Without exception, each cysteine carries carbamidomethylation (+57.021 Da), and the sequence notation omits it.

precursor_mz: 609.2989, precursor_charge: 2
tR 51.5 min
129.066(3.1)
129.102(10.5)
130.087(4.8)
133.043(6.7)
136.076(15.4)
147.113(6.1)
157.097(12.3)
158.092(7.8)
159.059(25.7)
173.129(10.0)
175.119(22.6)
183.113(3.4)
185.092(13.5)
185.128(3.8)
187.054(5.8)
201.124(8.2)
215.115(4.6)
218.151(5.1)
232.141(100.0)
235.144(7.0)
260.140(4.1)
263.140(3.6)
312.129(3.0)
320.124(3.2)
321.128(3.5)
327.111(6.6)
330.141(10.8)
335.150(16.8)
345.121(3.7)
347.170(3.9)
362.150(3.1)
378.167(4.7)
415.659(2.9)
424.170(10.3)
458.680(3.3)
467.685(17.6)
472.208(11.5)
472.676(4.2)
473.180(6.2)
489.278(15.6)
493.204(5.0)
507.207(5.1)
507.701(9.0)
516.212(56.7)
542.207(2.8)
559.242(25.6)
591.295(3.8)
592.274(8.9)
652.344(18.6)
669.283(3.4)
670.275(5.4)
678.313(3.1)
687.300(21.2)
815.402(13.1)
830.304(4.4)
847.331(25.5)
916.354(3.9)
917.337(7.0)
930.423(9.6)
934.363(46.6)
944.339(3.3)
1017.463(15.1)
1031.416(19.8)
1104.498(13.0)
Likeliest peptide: LSSDYYGSVAR (confidence 0.90)
Modifications: none
Chemical formula: C53H80N14O19
Theoretical neutral mass: 1216.5724 Da
Explained intensity: 19%
Cleavages seen: 6 of 10
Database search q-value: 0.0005
Protein match: beta-glucosidase (A0A8R1WFE2)
Protein positions: 477-487
Species: Bombyx mori
Precursor neutral mass: 1216.583 Da
Residues the ladder does not order: S3-D4, G7-A10
Fragment annotation: imm Y 136.076 | y1-NH3+ 158.092 | a2+ 173.129 | y1+ 175.119 | b2-H2O+ 183.113 | b2+ 201.124 | y5+ 489.278 | y6+ 652.344 | y7+ 815.402 | y9+ 1017.463 | y10+ 1104.498

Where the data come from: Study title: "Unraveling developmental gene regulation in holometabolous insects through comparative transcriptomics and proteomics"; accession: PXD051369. Sample origin: Bombyx mori. Experimental condition: material: whole animal; time: egg, freshly laid (white); stage: egg. Proteins were cut into peptides with trypsin. Setup: Orbitrap Exploris 480, HCD.